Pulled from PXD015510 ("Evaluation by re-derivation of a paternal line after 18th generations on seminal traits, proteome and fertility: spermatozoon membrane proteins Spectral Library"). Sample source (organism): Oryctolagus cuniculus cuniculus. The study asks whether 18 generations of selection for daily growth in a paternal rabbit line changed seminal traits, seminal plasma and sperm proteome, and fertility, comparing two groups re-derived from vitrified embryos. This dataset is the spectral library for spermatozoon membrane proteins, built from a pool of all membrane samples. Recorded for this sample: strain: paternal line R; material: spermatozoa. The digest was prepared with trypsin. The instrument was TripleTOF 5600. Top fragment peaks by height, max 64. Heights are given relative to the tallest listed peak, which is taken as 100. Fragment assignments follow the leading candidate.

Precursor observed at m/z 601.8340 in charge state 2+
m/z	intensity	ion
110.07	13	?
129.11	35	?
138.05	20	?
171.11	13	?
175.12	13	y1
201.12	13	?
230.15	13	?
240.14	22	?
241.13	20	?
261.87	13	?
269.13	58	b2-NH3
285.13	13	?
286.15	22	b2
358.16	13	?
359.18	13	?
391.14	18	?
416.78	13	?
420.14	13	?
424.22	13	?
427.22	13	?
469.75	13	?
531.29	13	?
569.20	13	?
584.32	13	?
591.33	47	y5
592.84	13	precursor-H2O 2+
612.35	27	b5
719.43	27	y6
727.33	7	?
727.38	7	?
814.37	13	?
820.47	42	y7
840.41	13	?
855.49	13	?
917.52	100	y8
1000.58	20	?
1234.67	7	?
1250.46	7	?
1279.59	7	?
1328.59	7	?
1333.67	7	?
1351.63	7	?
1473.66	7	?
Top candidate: ERPTKPTAFR
Posterior probability: 99%
Monoisotopic mass: 1201.6568 Da | Precursor error: -2.7 ppm